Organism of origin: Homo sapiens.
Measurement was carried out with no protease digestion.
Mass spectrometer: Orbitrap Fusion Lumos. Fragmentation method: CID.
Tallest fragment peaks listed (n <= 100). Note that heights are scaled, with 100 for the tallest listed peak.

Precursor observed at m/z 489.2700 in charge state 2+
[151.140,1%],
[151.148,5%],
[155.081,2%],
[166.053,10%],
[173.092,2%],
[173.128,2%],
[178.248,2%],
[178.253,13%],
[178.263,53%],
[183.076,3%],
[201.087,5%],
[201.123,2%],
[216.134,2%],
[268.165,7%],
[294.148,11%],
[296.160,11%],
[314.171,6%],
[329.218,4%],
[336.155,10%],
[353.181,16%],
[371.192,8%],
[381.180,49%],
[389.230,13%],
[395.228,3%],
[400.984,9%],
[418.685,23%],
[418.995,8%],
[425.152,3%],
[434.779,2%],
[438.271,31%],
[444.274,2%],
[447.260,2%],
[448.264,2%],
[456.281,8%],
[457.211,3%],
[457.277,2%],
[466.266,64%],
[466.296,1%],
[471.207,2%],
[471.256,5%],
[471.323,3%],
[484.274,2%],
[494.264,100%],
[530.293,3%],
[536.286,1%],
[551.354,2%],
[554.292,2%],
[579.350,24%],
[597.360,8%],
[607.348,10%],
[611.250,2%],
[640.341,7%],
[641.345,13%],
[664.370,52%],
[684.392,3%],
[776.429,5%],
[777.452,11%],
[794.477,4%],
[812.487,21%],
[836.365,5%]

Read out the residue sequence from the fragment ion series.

With a charge of 2+, the precursor at m/z 489.2700 amounts to 976.525 Da as a neutral molecule.

The y ions, taken from the C-terminus, build up from water plus a proton (19.018):
y1 166.053: +147.035 = M(+15.99)
y2 294.148: +128.095 = K
y3 381.180: +87.032 = S
y4 494.264: +113.084 = L/I
y5 607.348: +113.084 = L/I
y6 664.370: +57.022 = G
y7 777.452: +113.082 = L/I
From the last y ion up to MH+: 200.08 = possibly A + E, or C + P

b ions, from the N-terminus, starting at a proton (1.007):
b2 201.087: +200.080 = possibly A + E, or C + P
b3 314.171: +113.084 = L/I
b4 371.192: +57.021 = G
b5 484.274: +113.082 = L/I
b6 597.360: +113.086 = L/I
b7 684.392: +87.032 = S
b8 812.487: +128.095 = K
Beyond the last b ion, up to the whole peptide (MH+, less water): 147.04 = M(+15.99)

Result: [200.080]LGLLSKM(+15.99), incomplete where a mass is shown. L is written for L/I.

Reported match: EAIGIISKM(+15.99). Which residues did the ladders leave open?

The gap of 200.080 is EA, calculated 200.080.
Whole peptide: calculated 976.526 Da, measured 976.525.

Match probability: 99%
Assigned peaks: 494.264 y(4), 466.266 b(5)-H2O, 664.370 y(6), 381.180 y(3), 579.350 b(6)-H2O, 812.487 b(8), 353.181 b(4)-H2O, 389.230 y(7)²⁺, 294.148 y(2), 296.160 b(3)-H2O, 777.452 y(7), 607.348 y(5), 166.053 y(1), 597.360 b(6), 456.281 a(5), 371.192 b(4), 314.171 b(3), 201.087 b(2), 794.477 b(8)-H2O, 329.218 int(ISK), 684.392 b(7), 183.076 b(2)-H2O, 216.134 int(SK), 173.128 int(IS-CO), 484.274 b(5), 201.123 int(IS), 173.092 a(2)